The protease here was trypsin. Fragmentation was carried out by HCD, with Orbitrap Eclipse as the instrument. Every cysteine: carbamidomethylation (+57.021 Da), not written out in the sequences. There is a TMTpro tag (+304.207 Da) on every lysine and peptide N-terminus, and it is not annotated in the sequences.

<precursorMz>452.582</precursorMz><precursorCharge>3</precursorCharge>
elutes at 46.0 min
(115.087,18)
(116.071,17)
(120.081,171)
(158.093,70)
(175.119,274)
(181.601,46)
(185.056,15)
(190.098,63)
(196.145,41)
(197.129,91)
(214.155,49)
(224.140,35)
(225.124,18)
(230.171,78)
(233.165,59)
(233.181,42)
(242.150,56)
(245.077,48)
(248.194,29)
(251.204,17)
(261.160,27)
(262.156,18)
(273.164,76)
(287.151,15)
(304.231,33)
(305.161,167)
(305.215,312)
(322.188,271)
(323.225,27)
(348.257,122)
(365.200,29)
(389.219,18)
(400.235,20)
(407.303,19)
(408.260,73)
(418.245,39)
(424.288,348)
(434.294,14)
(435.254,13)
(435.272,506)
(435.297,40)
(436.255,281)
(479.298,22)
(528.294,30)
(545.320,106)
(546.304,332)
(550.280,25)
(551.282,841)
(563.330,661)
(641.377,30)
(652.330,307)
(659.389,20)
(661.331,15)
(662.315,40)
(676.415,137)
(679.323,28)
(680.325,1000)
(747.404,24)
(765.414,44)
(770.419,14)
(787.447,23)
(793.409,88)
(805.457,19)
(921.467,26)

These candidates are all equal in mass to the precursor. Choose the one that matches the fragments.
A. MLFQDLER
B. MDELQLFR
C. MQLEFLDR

MDELQLFR, choice B. Ion matches (b and y): 2 for A, 11 for B and 2 for C.

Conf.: near certain
What each peak is:
immonium F	120.081
y1-17	158.093
y1	175.119
int(LQ-28)	214.155
int(LF-28)	233.165
int(LQ)	242.150
int(DE)	245.077
int(LF)	261.160
y2-17	305.161
tag ion	305.215
y2	322.188
int(QLF)	389.219
a1	408.260
y3-17	418.245
y3	435.272
b1	436.255
y4-18	545.320
y4-17	546.304
b2	551.282
y4	563.330
a3	652.330
y5-17	659.389
b3-18	662.315
y5	676.415
b3	680.325
a4	765.414
y6-18	787.447
b4	793.409
y6	805.457
b5	921.467